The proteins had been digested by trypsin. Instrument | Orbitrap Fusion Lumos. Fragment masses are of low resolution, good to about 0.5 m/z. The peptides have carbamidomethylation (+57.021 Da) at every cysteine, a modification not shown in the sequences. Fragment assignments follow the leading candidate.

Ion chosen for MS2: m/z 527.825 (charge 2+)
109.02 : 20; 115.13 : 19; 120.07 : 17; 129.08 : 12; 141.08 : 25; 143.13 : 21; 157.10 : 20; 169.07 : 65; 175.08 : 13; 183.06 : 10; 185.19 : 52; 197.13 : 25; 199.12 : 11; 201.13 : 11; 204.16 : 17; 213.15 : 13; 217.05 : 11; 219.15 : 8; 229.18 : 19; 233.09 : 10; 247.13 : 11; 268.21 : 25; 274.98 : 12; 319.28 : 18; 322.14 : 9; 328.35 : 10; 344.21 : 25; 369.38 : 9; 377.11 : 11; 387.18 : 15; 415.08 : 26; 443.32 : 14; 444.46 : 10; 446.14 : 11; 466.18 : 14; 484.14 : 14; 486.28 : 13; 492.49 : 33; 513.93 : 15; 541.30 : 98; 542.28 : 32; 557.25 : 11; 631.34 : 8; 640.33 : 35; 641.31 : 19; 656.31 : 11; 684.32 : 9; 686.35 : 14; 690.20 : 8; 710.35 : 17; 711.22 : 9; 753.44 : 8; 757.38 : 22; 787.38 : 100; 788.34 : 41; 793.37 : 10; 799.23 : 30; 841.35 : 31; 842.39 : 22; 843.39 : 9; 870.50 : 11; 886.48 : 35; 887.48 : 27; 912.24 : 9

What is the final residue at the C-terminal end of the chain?
That is arginine (R).

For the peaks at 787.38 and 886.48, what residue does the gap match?
Gap: 99.10 | Match: valine (V) | Residue mass: 99.07

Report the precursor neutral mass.
The value is 1053.635 Da, the product of (m/z − 1.00728) and 2.

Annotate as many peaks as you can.
y1 at 175.08; y5 at 541.30; y6 at 640.33; y7 at 787.38; y8 at 886.48; y9(2+) at 492.49; b2 at 169.07; b3 at 268.21; b4 at 415.08; b7 at 710.35; a2 at 141.08; a4 at 387.18; imm F at 120.07; y5 isotope at 542.28; y6 isotope at 641.31; b7 isotope at 711.22; y7 isotope at 788.34

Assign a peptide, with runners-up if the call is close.
APVFVPVGLR (very strong, 99%)

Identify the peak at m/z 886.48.
The identity of the m/z 886.48 peak is y8: the last 8 residues (VFVPVGLR), charge 1+.

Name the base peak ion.
m/z 787.38 is identified as y7, representing the last 7 residues (FVPVGLR), charge 1+.

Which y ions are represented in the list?
y1, y5, y6, y7, y8 and y9.